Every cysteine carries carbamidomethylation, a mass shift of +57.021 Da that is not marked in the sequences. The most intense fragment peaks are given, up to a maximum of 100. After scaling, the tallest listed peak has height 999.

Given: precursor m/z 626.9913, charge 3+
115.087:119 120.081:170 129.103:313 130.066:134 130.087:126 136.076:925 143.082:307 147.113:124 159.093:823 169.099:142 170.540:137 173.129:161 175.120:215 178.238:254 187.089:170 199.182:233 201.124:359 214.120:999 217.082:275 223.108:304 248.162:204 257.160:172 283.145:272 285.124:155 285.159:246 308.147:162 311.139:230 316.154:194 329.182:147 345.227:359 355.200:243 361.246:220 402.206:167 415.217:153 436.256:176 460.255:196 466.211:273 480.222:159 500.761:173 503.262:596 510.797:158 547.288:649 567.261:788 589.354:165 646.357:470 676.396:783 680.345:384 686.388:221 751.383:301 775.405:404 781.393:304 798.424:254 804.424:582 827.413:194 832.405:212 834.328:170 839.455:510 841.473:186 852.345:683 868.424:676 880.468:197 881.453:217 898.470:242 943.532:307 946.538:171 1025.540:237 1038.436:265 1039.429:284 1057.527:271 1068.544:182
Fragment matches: 115.087: a2, 143.082: b2, 175.120: y1, 214.120: b3, 257.160: a4, 285.159: b4, 329.182: internal-ISQ, 466.211: y4, 503.262: y5-CH4SO, 567.261: y5, 680.345: y6, 781.393: y7, 804.424: y8-CH4SO, 868.424: y8, 898.470: b10, 1068.544: y10
Peptide candidates:
1. AAAAPTISQSISTLTSGM(ox)R 0.99
Modifications: oxidation on M18 | Bonds covered: 11 of 18 | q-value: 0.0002 | Protein: Sigma non-opioid intracellular receptor 1 (CELE_W08F4.3, O02109) | Observed mass: 1877.952 Da | Order not shown by the fragments: P5-Q9, S16-M18

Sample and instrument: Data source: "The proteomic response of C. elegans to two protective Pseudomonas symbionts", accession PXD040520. The sample originates from Caenorhabditis elegans. Conditions of this sample: material: whole body; genotype: wild type; treatment: Pseudomonas lurida MYb11; time: 12 h post L4 (young adult); medium: peptone-free medium plates. Digestion of the proteins employed trypsin. The instrument in this experiment was Orbitrap Fusion Lumos; ions were fragmented by HCD.